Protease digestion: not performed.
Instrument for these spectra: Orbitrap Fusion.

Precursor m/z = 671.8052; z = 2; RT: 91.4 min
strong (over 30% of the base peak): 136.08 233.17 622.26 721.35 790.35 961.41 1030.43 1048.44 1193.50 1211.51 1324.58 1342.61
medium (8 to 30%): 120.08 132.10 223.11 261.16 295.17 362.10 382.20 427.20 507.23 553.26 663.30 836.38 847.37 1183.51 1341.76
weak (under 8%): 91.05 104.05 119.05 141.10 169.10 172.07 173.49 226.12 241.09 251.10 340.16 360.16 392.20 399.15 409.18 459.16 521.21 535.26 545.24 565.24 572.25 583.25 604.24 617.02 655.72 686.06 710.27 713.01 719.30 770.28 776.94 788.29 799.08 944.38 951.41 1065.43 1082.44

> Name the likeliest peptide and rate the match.
FIMDDPAGNSYL
Est. probability: 0.99

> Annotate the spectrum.
1193.50 is b11-H2O | 1048.44 is b10 | 136.08 is immonium Y | 1030.43 is b10-H2O | 1211.51 is b11 | 233.17 is a2 | 721.35 is y7 | 622.26 is b5 | 961.41 is b9 | 790.35 is b7 | 295.17 is y2 | 120.08 is immonium F | 261.16 is b2 | 132.10 is y1 | 847.37 is b8 | 1183.51 is a11 | 223.11 is int(SY-CO) | 663.30 is precursor-NH3(2+) | 553.26 is y5 | 362.10 is int(MDD) | 836.38 is y8 | 507.23 is b4 | 427.20 is int(PAGNS) | 382.20 is y3 | 340.16 is int(PAGN) | 251.10 is int(SY) | 169.10 is int(PA) | 392.20 is b3 | 951.41 is y9 | 944.38 is b9-NH3 | 226.12 is int(PAG) | 1082.44 is y10 | 104.05 is immonium M | 719.30 is b6 | 141.10 is int(PA-CO) | 360.16 is int(IMD) | 535.26 is y5-H2O | 604.24 is b5-H2O | 399.15 is int(DDPA) | 459.16 is int(MDDP) | 172.07 is int(GN)

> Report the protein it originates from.
Zinc finger protein ZPR1 (ZPR1, O75312), residues 403 to 414.